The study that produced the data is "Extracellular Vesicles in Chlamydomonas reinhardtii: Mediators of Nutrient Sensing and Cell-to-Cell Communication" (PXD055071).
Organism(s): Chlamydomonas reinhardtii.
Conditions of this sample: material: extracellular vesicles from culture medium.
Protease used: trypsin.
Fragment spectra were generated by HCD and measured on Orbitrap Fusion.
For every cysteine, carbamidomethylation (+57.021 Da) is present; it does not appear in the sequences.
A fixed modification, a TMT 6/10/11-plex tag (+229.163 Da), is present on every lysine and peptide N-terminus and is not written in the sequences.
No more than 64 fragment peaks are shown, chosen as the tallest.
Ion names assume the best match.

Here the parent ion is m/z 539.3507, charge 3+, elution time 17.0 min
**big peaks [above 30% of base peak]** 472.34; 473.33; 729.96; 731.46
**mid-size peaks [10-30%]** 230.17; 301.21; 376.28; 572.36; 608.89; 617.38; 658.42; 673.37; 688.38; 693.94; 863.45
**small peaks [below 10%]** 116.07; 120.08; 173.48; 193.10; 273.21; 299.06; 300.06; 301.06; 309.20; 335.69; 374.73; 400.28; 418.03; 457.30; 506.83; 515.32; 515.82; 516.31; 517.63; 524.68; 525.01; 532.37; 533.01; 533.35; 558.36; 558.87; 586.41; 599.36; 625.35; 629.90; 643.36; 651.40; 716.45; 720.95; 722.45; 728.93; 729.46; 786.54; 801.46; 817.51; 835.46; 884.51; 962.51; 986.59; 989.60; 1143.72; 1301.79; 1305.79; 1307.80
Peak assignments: 376.28 -> y1 | 473.33 -> y2 | 586.41 -> y3 | 472.34 -> y4(2+) | 608.89 -> y7(2+) | 658.42 -> y8(2+) | 301.21 -> b1 | 400.28 -> b2 | 457.30 -> b3 | 673.37 -> b5 | 515.82 -> b6(2+) | 1143.72 -> b7 | 572.36 -> b7(2+) | 273.21 -> a1 | 533.35 -> prec-H2O(3+) | 230.17 -> tag ion
Candidate peptides:
1) AVGTDKLPK | 0.99
Error: +1.6 ppm; Backbone bonds with an ion: 7 of 8; Taxon: Chlamydomonas reinhardtii; Observed mass: 1615.030 Da